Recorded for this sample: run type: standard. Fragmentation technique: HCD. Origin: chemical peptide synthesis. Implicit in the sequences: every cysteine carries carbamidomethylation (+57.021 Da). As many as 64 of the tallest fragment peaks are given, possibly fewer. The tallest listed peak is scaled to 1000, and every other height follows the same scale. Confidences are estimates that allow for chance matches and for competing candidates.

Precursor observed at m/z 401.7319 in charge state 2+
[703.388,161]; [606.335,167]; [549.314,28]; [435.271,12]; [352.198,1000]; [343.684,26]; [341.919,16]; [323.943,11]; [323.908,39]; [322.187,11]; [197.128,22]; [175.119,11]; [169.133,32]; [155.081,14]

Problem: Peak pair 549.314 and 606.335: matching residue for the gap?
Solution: The difference is 57.021, which corresponds to glycine (G), residue mass 57.021.

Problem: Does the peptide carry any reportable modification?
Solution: No, there is none to report.

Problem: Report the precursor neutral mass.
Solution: 801.449 Da, calculated as (m/z − 1.00728) × 2.

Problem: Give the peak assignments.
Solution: PG internal 155.081, a2 169.133, y1 175.119, b2 197.128, y2 322.187, y6-17^2+ 343.684, y6^2+ 352.198, y3 435.271, y4 549.314, y5 606.335, y6 703.388

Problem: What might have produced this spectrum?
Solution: VPGNLFR (prob. 0.99)

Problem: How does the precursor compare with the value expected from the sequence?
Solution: -0.6 ppm, based on a calculated m/z of 401.7321.